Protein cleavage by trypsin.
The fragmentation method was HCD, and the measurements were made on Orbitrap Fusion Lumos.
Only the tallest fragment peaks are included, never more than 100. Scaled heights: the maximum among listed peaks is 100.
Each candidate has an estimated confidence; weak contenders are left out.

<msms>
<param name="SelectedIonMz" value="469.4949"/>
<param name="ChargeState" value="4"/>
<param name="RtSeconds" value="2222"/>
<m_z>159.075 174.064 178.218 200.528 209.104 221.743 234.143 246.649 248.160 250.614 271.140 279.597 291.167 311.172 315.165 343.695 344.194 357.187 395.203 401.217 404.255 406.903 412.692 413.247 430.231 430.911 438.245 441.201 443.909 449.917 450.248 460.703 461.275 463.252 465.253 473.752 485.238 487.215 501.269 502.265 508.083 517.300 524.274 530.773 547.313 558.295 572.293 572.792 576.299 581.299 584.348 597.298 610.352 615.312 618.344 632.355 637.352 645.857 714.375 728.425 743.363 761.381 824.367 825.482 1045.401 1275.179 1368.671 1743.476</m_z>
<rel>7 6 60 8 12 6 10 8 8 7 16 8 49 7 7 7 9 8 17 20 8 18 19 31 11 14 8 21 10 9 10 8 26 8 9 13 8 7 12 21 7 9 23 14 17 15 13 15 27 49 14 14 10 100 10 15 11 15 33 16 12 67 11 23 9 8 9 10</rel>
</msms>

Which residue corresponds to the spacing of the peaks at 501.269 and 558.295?
The residue matching the gap of 57.026 is glycine (G), residue mass 57.021.

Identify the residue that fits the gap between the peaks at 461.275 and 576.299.
The spacing of 115.024 matches aspartate (D), whose residue mass is 115.027.

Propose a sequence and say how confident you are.
KTAEAGGVTGK(gg)GQDGIGSK, probability 99%

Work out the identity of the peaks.
internal TG 159.075
y2 234.143
y3 291.167
internal GGVT 315.165
internal GK(gg)G 357.187
internal TGK(gg) 401.217
y4 404.255
b4 430.231
y5 461.275
b5 501.269
y9++ 502.265
y10++ 530.773
b6 558.295
y11-H2O++ 572.293
y11-NH3++ 572.792
y6 576.299
y11++ 581.299
b7-H2O 597.298
b7 615.312
b8 714.375
y8-H2O 743.363
y8 761.381